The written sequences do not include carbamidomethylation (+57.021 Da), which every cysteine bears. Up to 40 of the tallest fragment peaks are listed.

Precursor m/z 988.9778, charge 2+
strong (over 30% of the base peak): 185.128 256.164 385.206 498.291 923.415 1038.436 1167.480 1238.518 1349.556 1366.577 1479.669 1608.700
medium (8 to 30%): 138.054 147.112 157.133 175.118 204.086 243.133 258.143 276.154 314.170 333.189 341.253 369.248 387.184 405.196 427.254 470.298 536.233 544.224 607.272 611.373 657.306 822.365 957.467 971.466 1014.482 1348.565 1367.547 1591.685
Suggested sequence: LAALELQAEDTSQAMEEK (confidence 99%)
Modified residues: none | Chemical formula: C82H137N21O33S | Calculated monoisotopic mass: 1975.9408 Da | Observed mass: 1975.941 Da | Residues the ladder does not order: L1-A2, S12-Q13
Labelled peaks: y1+ 147.112, a2+ 157.133, b2+ 185.128, internal-LE 243.133, b3+ 256.164, y2-H2O+ 258.143, y2+ 276.154, internal-ALE 314.170, a4+ 341.253, b4+ 369.248, internal-AALE 385.206, y3-H2O+ 387.184, y3+ 405.196, internal-ALEL 427.254, a5+ 470.298, b5+ 498.291, y4+ 536.233, y5+ 607.272, b6+ 611.373, y7+ 822.365, y8+ 923.415, y9+ 1038.436, y10+ 1167.480, y11+ 1238.518, y12-H2O+ 1348.565, y12-NH3+ 1349.556, y12+ 1366.577, y13+ 1479.669, y14-NH3+ 1591.685, y14+ 1608.700

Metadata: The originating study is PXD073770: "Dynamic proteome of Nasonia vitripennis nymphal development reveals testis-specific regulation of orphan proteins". Species sampled: Nasonia vitripennis. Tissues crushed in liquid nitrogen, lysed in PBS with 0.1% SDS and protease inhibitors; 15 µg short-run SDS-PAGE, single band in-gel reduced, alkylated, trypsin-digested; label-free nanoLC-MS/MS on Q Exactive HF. Proteins were proteolysed with trypsin. The peptides were measured on Q Exactive HF.